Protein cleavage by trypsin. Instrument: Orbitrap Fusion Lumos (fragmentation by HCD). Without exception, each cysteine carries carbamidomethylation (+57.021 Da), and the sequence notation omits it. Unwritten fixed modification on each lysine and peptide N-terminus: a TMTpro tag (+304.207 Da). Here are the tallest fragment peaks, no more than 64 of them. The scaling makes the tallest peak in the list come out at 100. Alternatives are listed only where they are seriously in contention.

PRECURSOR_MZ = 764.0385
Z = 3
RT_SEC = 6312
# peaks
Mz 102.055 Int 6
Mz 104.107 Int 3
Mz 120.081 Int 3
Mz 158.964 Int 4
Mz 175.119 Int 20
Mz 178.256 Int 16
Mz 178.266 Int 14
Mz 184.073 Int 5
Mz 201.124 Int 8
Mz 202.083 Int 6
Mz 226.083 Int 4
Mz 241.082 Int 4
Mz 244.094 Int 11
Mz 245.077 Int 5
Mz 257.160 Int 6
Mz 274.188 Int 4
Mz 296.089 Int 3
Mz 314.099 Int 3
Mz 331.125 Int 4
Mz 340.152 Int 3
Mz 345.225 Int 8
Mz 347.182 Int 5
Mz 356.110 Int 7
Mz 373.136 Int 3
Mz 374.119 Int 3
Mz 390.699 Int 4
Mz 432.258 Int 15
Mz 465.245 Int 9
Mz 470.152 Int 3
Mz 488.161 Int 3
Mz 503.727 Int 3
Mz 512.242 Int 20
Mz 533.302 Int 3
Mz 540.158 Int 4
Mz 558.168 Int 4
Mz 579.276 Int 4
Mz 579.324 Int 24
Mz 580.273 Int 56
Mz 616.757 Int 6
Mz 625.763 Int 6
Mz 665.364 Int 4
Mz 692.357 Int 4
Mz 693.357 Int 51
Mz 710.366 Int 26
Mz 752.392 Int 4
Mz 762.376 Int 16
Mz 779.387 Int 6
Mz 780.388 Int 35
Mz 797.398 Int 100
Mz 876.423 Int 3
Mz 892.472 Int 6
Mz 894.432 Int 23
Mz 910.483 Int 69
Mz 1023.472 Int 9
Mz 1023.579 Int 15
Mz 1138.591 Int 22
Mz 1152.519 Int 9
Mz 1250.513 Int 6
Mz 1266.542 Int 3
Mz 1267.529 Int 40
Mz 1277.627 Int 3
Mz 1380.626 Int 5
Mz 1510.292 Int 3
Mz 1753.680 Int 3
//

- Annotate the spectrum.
  y1+ +R at 175.119; y2+ +V at 274.188; y3+ +A at 345.225; y4+ +S at 432.258; y5+ +F at 579.324; y6+ +M at 710.366; y7+ +S at 797.398; y8+ +L at 910.483; y10+ +DI at 1138.591; b1+ +C at 465.245; b2+ +D at 580.273; b3+ +L at 693.357; b4+ +S at 780.388; b5+ +N at 894.432; b6+ +E at 1023.472; b7+ +E at 1152.519; b9+ +DI at 1380.626; y2-NH3+ at 257.160; y6-H2O+ at 692.357; y7-H2O+ at 779.387; y8-H2O+ at 892.472; b4-H2O+ at 762.376; b5-H2O+ at 876.423; b8-NH3+ at 1250.513; a3+ at 665.364; a4+ at 752.392; internal-SN-H2O at 184.073; internal-LS at 201.124; internal-SN at 202.083; internal-NE-H2O at 226.083; internal-NE at 244.094; internal-ED at 245.077; internal-SNE at 331.125; internal-EED-H2O at 356.110; internal-NEE at 373.136; internal-EED at 374.119; internal-NEED at 488.161; Imm-E at 102.055; Imm-F at 120.081

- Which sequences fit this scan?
  CDLSNEEDILSMFSAVR
Estimated confidence: 99%

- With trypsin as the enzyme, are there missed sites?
  Zero missed sites.

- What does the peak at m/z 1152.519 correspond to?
  The signal at m/z 1152.519 is annotated b7+: the first 7 residues (CDLSNEE), charge 1+.

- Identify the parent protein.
  Dehydrogenase/reductase SDR family member 11 (Dhrs11, Q3U0B3), residues 69 to 85.

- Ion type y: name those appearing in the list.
  y1, y2, y3, y4, y5, y6, y7, y8 and y10.